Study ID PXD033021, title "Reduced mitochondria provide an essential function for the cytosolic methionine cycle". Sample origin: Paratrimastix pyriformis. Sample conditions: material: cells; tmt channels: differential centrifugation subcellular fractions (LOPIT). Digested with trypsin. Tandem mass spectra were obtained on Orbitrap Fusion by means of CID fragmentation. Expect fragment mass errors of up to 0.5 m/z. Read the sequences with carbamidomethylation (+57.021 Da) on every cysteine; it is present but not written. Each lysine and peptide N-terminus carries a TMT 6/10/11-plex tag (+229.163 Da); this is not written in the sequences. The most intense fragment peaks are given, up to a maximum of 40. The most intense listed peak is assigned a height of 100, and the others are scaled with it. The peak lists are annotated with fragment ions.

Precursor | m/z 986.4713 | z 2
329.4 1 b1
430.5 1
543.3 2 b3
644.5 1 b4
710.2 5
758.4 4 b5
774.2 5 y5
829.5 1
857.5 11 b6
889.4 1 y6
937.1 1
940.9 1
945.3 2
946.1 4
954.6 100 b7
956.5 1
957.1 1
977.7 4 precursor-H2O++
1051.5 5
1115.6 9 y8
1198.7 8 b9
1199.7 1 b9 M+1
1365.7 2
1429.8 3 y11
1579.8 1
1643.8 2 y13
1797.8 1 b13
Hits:
- VTITNVPEDYCEM(ox)R, probability 0.99
Chemical formula: C80[13C]4H135N20[15N]O29S2
Calculated mass: 1970.9281 Da
Taxon: Paratrimastix pyriformis
Stretches of unproven order: T2-I3, Y10-M13